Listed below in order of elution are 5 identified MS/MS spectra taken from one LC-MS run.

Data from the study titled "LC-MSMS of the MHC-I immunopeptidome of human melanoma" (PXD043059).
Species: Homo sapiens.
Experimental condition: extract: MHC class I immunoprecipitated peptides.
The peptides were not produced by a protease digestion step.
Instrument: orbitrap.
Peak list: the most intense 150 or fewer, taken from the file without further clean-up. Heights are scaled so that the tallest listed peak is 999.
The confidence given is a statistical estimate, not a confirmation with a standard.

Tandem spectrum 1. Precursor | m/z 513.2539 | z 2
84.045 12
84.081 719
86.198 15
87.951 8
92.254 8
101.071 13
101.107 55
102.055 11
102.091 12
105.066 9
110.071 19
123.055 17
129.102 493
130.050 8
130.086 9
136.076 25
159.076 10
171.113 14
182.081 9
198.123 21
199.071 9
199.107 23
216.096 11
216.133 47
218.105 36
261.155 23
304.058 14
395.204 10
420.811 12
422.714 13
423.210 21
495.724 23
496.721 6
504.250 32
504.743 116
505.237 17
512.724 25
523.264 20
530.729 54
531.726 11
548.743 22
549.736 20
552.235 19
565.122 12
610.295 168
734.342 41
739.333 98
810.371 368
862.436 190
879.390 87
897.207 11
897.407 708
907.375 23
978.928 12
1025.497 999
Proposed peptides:
* KSAESQGRY	0.99
Modified residues: none
Calculated monoisotopic mass: 1024.4938 Da
Precursor mass error: -0.5 ppm
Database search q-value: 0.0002
Order taken from the database: G7-R8
Peak assignments: immonium E-H2O at 84.045 | immonium K-NH3 at 84.081 | immonium Q at 101.071 | a1 at 101.107 | immonium E at 102.055 | immonium Y at 136.076 | y1 at 182.081 | b2-H2O at 198.123 | b2-NH3 at 199.107 | b2 at 216.133 | y3 at 395.204 | b8++ at 422.714 | parent-H2O++ at 504.250 | parent-NH3++ at 504.743 | y4 at 523.264 | y5 at 610.295 | y6 at 739.333 | y7 at 810.371 | y8-H2O at 879.390 | y8 at 897.407 | parent at 1025.497

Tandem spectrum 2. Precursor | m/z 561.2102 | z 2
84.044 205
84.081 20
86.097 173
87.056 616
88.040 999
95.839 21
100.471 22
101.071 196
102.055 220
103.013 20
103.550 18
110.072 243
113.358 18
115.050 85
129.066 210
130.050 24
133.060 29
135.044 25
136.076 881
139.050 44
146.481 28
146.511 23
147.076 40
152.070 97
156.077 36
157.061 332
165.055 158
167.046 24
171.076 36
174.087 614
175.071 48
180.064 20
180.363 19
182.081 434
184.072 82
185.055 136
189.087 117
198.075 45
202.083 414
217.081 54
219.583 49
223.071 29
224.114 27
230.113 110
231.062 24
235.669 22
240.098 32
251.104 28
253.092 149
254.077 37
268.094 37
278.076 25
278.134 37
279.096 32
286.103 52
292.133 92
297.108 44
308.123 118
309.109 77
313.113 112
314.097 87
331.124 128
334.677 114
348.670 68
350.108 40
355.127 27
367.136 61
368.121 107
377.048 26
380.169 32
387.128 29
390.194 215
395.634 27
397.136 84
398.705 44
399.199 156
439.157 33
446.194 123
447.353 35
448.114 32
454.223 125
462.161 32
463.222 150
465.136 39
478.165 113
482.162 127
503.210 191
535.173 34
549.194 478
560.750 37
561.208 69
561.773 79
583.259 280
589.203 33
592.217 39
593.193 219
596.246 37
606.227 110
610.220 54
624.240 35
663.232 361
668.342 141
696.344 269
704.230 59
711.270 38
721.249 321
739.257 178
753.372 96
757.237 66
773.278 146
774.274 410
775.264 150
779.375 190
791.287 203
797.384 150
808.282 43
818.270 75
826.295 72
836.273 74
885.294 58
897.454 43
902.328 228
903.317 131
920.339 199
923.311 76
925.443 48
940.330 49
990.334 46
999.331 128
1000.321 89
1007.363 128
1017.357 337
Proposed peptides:
* NSEQNHDDY	0.99
Modified residues: none
Calculated monoisotopic mass: 1120.4057 Da
Precursor mass error: +0.1 ppm
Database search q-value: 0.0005
Order taken from the database: H6-D7
Peak assignments: immonium E-H2O at 84.044 | a1 at 87.056 | immonium D at 88.040 | immonium Q at 101.071 | immonium E at 102.055 | immonium H at 110.072 | immonium Y at 136.076 | a2 at 174.087 | y1 at 182.081 | b2-H2O at 184.072 | b2-NH3 at 185.055 | internal SE-CO at 189.087 | b2 at 202.083 | internal SE at 217.081 | internal DD at 231.062 | internal HD at 253.092 | y2-H2O at 279.096 | y2 at 297.108 | b3-H2O at 313.113 | b3-NH3 at 314.097 | b3 at 331.124 | internal NHD at 367.136 | internal HDD at 368.121 | internal QNH at 380.169 | b8-NH3++ at 462.161 | internal NHDD at 482.162 | y4 at 549.194 | parent++ at 561.208 | y5 at 663.232 | y6-H2O at 773.278 | y6-NH3 at 774.274 | y6 at 791.287 | b7-NH3 at 808.282 | y7-H2O at 902.328 | y7-NH3 at 903.317 | y7 at 920.339 | b8-NH3 at 923.311 | b8 at 940.330 | y8-NH3 at 990.334 | y8 at 1007.363

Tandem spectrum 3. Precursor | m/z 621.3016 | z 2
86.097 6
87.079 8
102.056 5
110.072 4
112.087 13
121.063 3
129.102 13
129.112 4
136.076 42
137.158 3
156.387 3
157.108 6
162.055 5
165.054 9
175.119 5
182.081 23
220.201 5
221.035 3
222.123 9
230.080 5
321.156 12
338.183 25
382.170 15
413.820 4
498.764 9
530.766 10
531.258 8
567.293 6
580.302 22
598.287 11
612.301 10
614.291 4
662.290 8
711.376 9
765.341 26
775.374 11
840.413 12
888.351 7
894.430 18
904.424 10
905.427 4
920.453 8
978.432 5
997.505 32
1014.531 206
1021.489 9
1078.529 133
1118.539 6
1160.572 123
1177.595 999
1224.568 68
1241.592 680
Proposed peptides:
* RTM[Oxidation]QEIERY	0.90
Modified residues: oxidation on M3
Calculated monoisotopic mass: 1240.5870 Da
Precursor mass error: +1.3 ppm
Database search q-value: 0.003
Order taken from the database: R1-E5
Peak assignments: immonium L/I at 86.097 | immonium E at 102.056 | immonium R-NH3 at 112.087 | a1 at 129.112 | immonium Y at 136.076 | y1 at 182.081 | y2-NH3 at 321.156 | y2 at 338.183 | b8++ at 530.766 | y4 at 580.302 | parent-H2O++ at 612.301 | b5 at 662.290 | b6-CH4SO at 711.376 | b6 at 775.374 | b7 at 904.424 | b7 iso1 at 905.427 | y7-CH4SO at 920.453 | y8-CH4SO at 1021.489 | parent at 1241.592

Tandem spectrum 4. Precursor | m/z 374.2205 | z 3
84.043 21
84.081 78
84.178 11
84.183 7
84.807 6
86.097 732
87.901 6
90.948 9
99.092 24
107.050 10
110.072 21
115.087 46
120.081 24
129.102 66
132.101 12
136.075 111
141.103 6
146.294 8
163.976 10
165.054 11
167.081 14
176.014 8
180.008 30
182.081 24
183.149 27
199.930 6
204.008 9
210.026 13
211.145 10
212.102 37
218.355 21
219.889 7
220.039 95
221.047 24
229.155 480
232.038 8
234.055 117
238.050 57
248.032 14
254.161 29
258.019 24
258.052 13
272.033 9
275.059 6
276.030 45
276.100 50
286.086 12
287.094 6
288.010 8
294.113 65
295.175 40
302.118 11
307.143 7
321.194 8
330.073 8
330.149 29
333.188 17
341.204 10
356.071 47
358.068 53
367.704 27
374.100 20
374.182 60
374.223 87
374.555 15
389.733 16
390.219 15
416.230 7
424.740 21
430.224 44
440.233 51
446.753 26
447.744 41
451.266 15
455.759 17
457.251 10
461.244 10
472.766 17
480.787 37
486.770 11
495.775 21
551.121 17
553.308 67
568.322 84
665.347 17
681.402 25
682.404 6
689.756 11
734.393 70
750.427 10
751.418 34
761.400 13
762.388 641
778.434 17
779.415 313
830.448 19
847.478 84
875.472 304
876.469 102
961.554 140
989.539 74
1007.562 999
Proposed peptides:
* LPRGEKPNPL	0.99
Modified residues: none
Calculated monoisotopic mass: 1119.6400 Da
Precursor mass error: -0.3 ppm
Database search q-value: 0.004
Order taken from the database: R3-E5
Peak assignments: immonium E-H2O at 84.043 | immonium K-NH3 at 84.081 | immonium L/I at 86.097 | y1 at 132.101 | a2 at 183.149 | b2 at 211.145 | internal PN at 212.102 | y2 at 229.155 | internal PR at 254.161 | b6++ at 341.204 | b7++ at 389.733 | b8++ at 446.753 | y8++ at 455.759 | b9-NH3++ at 486.770 | y9-NH3++ at 495.775 | b5 at 553.308 | internal PRGEK at 568.322 | b6 at 681.402 | b6 iso1 at 682.404 | b8-NH3 at 875.472 | b8-NH3 iso1 at 876.469 | y9 at 1007.562

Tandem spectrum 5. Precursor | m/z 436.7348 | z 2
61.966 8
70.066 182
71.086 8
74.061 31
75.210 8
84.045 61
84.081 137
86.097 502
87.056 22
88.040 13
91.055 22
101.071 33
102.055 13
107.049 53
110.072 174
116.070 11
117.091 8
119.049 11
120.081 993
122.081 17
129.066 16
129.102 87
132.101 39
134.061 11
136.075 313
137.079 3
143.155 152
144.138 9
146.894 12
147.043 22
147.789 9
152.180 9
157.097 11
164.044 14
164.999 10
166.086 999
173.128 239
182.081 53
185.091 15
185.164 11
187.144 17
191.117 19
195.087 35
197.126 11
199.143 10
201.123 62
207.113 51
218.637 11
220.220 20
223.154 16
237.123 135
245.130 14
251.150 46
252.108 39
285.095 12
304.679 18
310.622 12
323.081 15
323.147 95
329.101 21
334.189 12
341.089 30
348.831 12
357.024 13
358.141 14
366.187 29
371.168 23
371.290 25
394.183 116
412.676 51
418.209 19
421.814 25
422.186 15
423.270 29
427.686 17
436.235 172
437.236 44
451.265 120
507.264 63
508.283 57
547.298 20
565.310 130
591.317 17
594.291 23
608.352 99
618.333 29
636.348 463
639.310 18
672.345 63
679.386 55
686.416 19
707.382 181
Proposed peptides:
* SIIHGGAAF	0.99
Modified residues: none
Calculated monoisotopic mass: 871.4552 Da
Precursor mass error: -0.2 ppm
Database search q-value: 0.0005
Order taken from the database: S1-I2, I3-H4
Peak assignments: immonium L/I at 86.097 | internal GA-CO at 101.071 | immonium H at 110.072 | immonium F at 120.081 | internal GA at 129.066 | y1 at 166.086 | a2 at 173.128 | internal HG at 195.087 | b2 at 201.123 | internal IH-CO at 223.154 | y2 at 237.123 | internal IH at 251.150 | internal HGG at 252.108 | internal HGGA at 323.147 | a4 at 423.270 | b4 at 451.265 | b5 at 508.283 | b6-H2O at 547.298 | b6 at 565.310 | a7 at 608.352 | b7-H2O at 618.333 | b7 at 636.348 | y7 at 672.345 | a8 at 679.386 | b8 at 707.382